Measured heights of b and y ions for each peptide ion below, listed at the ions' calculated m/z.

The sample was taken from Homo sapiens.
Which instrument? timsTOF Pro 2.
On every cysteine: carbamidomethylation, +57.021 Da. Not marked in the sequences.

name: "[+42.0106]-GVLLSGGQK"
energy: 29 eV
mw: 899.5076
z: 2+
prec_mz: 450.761
mz: [312.192, 425.276, 512.308, 589.330, 702.414, 801.483]
intensity: [34, 30, 62, 100, 66, 27]
label: ["b3", "b4", "b5", "y6", "y7", "y8"]

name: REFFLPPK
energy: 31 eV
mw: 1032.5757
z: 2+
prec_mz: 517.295
mz: [244.166, 341.218, 580.288, 693.372, 748.439, 790.425]
intensity: [37, 100, 73, 87, 31, 74]
label: ["y2", "y3", "b4", "b5", "y6", "b6"]

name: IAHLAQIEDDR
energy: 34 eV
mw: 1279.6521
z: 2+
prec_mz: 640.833
mz: [322.187, 435.271, 634.367, 846.395, 959.479, 1096.538]
intensity: [62, 70, 48, 100, 41, 65]
label: ["b3", "b4", "b6", "y7", "y8", "y9"]

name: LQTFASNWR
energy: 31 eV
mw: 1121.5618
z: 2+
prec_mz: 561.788
mz: [343.198, 633.310, 780.379, 881.426, 1009.485]
intensity: [100, 74, 86, 38, 20]
label: ["b3", "y5", "y6", "y7", "y8"]

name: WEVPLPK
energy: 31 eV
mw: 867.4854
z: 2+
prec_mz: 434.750
mz: [244.166, 357.250, 415.198, 454.302, 553.371, 682.413, 722.387]
intensity: [60, 100, 68, 49, 60, 42, 64]
label: ["y2", "y3", "b3", "y4", "y5", "y6", "b6"]

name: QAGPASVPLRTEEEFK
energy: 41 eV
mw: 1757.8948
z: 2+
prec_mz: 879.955
mz: [294.181, 423.224, 552.266, 611.315, 1078.600, 1148.595, 1247.663, 1334.695, 1336.686, 1465.728]
intensity: [100, 84, 79, 71, 70, 40, 39, 51, 79, 89]
label: ["y2", "y3", "y4", "b7", "b11", "y9", "y10", "y11", "b13", "b14"]

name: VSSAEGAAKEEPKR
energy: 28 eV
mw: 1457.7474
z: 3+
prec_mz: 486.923
mz: [400.267, 636.831, 658.352, 680.347, 786.447, 1114.585]
intensity: [100, 73, 55, 68, 25, 63]
label: ["y3", "y12 2+", "y5", "y13 2+", "y6", "y10"]

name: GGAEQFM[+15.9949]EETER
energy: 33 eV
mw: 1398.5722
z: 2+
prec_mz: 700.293
mz: [304.162, 405.209, 443.188, 534.252, 663.294, 810.330, 957.398, 1085.457]
intensity: [98, 54, 66, 100, 81, 52, 85, 32]
label: ["y2", "y3", "b5", "y4", "y5", "y6", "y7", "y8"]